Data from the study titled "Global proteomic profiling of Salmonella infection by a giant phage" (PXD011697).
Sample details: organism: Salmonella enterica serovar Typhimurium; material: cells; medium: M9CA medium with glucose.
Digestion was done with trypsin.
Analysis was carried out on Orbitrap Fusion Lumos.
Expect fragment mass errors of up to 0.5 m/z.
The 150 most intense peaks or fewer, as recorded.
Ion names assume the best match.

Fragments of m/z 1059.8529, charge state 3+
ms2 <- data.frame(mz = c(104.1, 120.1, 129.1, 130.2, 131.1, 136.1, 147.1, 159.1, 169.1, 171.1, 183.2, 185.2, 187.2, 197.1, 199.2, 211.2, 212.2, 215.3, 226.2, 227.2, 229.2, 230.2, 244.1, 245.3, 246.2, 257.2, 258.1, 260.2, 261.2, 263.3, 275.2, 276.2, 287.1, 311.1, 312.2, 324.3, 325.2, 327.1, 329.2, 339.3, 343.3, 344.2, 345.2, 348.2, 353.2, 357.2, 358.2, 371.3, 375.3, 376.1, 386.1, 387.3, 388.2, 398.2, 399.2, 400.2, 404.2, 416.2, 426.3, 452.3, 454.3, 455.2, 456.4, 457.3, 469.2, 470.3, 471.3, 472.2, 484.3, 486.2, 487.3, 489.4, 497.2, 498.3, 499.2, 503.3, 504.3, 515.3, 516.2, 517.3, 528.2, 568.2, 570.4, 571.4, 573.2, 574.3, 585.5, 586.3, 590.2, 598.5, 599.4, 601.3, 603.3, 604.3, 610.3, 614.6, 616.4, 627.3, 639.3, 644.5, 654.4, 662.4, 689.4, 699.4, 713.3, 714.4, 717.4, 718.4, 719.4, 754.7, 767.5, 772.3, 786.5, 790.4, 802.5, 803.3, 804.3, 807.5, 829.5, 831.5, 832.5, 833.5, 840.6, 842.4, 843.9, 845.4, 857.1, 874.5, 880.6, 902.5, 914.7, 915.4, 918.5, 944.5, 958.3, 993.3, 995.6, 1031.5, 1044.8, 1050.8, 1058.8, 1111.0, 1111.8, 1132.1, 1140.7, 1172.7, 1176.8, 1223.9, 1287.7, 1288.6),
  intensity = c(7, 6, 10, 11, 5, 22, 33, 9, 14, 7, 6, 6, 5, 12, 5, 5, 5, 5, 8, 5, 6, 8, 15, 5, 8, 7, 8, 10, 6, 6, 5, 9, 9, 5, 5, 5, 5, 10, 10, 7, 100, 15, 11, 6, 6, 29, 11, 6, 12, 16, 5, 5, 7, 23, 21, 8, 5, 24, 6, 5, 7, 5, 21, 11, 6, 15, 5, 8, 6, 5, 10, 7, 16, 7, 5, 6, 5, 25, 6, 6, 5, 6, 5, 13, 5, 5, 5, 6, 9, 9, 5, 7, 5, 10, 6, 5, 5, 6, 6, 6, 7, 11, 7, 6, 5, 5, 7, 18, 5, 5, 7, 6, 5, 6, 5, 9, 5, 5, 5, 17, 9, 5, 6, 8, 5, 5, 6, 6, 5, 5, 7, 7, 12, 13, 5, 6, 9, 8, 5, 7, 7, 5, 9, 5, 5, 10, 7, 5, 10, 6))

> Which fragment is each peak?
104.1 is immonium M, 120.1 is immonium F, 129.1 is y1-H2O+, 147.1 is y1+, 159.1 is b2+, 230.2 is b3+, 246.2 is y2+, 325.2 is y3-H2O+, 327.1 is b4-H2O+, 343.3 is y3+, 398.2 is b5-H2O+, 416.2 is b5+, 456.4 is y4+, 487.3 is a6+, 497.2 is b6-H2O+, 498.3 is b6-H2O+ M+1, 515.3 is b6+, 516.2 is b6+ M+1, 571.4 is y5+, 662.4 is b7+, 718.4 is y6+, 719.4 is y6+ M+1, 790.4 is b8+, 831.5 is y7+, 832.5 is y7+ M+1, 918.5 is b9+, 944.5 is y8+, 1031.5 is b10+, 1172.7 is y10+, 1287.7 is y11+, 1288.6 is y11+ M+1

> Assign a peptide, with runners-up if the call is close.
SAADAVFQQLGGGDVSGAMQDIDLIM(+15.99)DIPVK
Reliability: 99%
Could also be: none close